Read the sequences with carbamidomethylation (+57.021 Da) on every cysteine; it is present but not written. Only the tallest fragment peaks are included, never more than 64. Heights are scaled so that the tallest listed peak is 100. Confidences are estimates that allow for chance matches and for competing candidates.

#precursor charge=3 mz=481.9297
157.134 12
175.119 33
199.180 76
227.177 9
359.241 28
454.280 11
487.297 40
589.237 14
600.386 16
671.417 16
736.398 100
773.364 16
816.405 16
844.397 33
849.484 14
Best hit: MGRDEIAALQLAR
Match probability: 99%
Modifications: none | Theoretical neutral mass: 1442.7664 Da | Mass error: +0.6 ppm | Residues the ladder does not order: M1-E5, I6-A7, L11-A12
Identified fragments:
157.134 12 <n/a>
175.119 33 <y1>
199.180 76 <n/a>
227.177 9 <n/a>
359.241 28 <y3>
454.280 11 <n/a>
487.297 40 <y4>
589.237 14 <b5>
600.386 16 <y5>
671.417 16 <y6>
736.398 100 <n/a>
773.364 16 <b7>
816.405 16 <a8>
844.397 33 <b8>
849.484 14 <n/a>

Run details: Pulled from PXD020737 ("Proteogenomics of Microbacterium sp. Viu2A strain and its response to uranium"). The sample derives from Microbacterium sp. The sample: strain: Viu2A. The digest was prepared with trypsin. Acquired on Q Exactive HF.